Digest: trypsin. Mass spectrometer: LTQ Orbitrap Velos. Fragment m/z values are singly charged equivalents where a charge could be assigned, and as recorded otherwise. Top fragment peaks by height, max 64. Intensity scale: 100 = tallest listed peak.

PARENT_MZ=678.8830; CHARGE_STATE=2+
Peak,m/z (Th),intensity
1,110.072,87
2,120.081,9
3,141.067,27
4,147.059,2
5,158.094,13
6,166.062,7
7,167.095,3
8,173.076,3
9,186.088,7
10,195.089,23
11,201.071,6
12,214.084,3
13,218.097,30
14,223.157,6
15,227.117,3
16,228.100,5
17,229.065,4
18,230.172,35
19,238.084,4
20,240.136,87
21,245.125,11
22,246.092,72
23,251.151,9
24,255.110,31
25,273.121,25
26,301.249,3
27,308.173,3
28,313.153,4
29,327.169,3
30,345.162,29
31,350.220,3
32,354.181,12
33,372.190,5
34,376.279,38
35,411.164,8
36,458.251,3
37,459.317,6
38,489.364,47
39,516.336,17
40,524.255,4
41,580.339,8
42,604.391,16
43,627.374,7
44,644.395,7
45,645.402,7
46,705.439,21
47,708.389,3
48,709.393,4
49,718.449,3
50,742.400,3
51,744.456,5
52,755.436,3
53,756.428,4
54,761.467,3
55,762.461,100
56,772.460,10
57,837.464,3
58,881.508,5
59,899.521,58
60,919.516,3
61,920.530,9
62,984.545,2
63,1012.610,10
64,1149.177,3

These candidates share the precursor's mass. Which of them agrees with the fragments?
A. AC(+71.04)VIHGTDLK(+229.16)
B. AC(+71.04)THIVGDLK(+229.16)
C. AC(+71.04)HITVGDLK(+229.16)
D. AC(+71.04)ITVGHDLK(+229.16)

The answer is A.

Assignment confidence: 90%
Assignments: immonium H = 110.072, HG-CO internal = 167.095, HG internal = 195.089, a_2 = 218.097, IH-CO internal = 223.157, cleaved tag = 230.172, b_2 = 246.092, IH internal = 251.151, IHG internal = 308.173, b_3 = 345.162, VIH internal = 350.220, y_1 = 376.279, HGTD internal = 411.164, b_4 = 458.251, y_2 = 489.364, y_3 = 604.391, y_4 = 705.439, y_5-H2O = 744.456, y_5 = 762.461, y_6-H2O = 881.508, y_6 = 899.521, y_7 = 1012.610